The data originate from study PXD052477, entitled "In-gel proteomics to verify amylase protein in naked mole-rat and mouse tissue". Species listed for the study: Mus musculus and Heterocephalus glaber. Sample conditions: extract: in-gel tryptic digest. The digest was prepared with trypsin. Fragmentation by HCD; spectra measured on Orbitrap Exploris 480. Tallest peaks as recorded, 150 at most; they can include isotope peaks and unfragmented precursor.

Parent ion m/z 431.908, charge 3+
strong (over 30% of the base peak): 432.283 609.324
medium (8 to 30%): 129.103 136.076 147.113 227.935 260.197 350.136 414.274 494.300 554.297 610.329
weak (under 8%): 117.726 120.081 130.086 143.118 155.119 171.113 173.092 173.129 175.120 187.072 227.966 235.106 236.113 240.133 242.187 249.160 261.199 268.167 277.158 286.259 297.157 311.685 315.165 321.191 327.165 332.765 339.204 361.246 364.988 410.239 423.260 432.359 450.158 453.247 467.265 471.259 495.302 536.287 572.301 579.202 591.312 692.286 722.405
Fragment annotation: [(609.324, "y5"), (260.197, "y2"), (136.076, "Y immonium"), (147.113, "y1"), (610.329, "y5 13C"), (129.103, "y1-H2O"), (350.136, "internal-DAY"), (554.297, "b6-H2O"), (494.300, "y4"), (423.260, "y3"), (143.118, "internal-VA-CO"), (572.301, "b6"), (495.302, "y4 13C"), (130.086, "y1-NH3"), (240.133, "b2-H2O"), (339.204, "b3-H2O"), (171.113, "internal-VA"), (467.265, "b5-H2O"), (591.312, "y5-H2O"), (722.405, "y6"), (235.106, "internal-AY"), (410.239, "b4-H2O"), (315.165, "internal-VAGS"), (242.187, "y2-H2O"), (187.072, "internal-DA"), (261.199, "y2 13C")]
Putative IDs:
- EKVAGSIDAYLK (confident, 99%)
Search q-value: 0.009
Protein: Uncharacterized protein KIAA0513 homolog isoform X1 (Kiaa0513, A0AAX6SRH2)
Protein positions: 203-214
Taxon: Heterocephalus glaber
Neutral mass: 1292.702 Da
Order taken from the database: E1-S6